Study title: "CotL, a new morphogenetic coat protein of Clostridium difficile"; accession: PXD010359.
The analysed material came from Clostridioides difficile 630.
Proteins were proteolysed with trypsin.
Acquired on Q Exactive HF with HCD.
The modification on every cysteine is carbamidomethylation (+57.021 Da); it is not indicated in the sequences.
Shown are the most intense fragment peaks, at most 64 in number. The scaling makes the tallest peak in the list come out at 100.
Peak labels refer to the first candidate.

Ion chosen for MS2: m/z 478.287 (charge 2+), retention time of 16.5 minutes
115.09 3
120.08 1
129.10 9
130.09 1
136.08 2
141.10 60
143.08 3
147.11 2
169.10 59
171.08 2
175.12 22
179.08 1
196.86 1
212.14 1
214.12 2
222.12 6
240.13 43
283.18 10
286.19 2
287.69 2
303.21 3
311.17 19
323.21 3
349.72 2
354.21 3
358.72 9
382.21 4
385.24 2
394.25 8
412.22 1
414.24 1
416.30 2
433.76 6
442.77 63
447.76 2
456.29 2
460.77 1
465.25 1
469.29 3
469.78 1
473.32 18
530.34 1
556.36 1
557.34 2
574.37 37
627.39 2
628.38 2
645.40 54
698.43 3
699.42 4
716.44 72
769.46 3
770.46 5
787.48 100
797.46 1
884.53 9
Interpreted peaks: 175.12: y1+ +R, 303.21: y2+ +K, 416.30: y3+ +I, 473.32: y4+ +G, 574.37: y5+ +T, 287.69: y5++, 645.40: y6+ +A, 323.21: y6++, 716.44: y7+ +A, 358.72: y7++, 787.48: y8+ +A, 394.25: y8++, 884.53: y9+ +P, 442.77: y9++, 169.10: b2+ +AP, 240.13: b3+ +A, 311.17: b4+ +A, 382.21: b5+ +A, 286.19: y2-NH3+, 556.36: y5-H2O+, 557.34: y5-NH3+, 627.39: y6-H2O+, 628.38: y6-NH3+, 698.43: y7-H2O+, 699.42: y7-NH3+, 349.72: y7-H2O++, 769.46: y8-H2O+, 770.46: y8-NH3+, 385.24: y8-H2O++, 433.76: y9-H2O++, 222.12: b3-H2O+, 465.25: b6-H2O+, 141.10: a2+, 212.14: a3+, 283.18: a4+, 354.21: a5+, 115.09: internal AA-CO, 143.08: internal AA, 214.12: internal AAA, 412.22: internal PAAAT
Possible identities: {"APAAATGIKR": "99%"}
PTMs: none
Elemental formula: C41H74N14O12
Calculated monoisotopic mass: 954.5611 Da
Bond coverage: 9 of 9
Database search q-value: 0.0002
Protein match: Ferredoxin/flavodoxin oxidoreductase,beta subunit (CD630_01170, Q18CK7)
Location: 72-81
Taxon: Clostridioides difficile
Precursor neutral mass: 954.559 Da
Residues whose order the peaks leave open: none